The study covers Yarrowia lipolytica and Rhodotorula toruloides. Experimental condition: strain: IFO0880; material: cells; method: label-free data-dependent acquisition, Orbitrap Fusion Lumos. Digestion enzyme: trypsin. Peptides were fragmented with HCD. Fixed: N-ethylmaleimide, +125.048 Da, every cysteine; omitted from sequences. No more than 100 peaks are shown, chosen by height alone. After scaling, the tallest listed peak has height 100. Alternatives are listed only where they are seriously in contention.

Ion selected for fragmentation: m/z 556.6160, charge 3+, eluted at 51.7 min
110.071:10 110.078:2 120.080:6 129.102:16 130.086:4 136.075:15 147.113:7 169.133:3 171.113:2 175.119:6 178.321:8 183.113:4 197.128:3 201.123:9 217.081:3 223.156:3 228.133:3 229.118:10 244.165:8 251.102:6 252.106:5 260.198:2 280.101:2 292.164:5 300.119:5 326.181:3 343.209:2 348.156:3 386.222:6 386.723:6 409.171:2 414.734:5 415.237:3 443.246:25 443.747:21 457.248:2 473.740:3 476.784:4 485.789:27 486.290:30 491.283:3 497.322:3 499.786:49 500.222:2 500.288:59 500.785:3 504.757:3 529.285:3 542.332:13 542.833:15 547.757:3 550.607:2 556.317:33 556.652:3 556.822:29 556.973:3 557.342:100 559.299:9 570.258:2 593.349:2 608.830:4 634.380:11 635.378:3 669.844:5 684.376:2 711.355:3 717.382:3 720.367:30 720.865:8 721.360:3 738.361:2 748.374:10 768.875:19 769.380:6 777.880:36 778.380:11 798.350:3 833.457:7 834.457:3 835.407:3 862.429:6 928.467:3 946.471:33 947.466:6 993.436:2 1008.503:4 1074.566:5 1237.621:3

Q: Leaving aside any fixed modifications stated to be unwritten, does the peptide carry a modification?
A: No, none to report.

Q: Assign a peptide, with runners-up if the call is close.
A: IDTTYKPTPCYIK
Confidence: 99%

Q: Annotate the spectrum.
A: 129.102 is y1-H2O, 130.086 is y1-NH3, 136.075 is immonium Y, 147.113 is y1, 201.123 is a2, 229.118 is b2, 260.198 is y2, 473.740 is y7^2+, 669.844 is y10^2+, 711.355 is y11-H2O^2+, 720.367 is y11^2+, 720.865 is y11^2+ M+1, 721.360 is y11^2+ M+2, 748.374 is y5, 768.875 is y12-H2O^2+, 769.380 is y12-H2O^2+ M+1, 777.880 is y12^2+, 778.380 is y12^2+ M+1, 928.467 is y7-H2O, 946.471 is y7, 947.466 is y7 M+1, 1074.566 is y8, 1237.621 is y9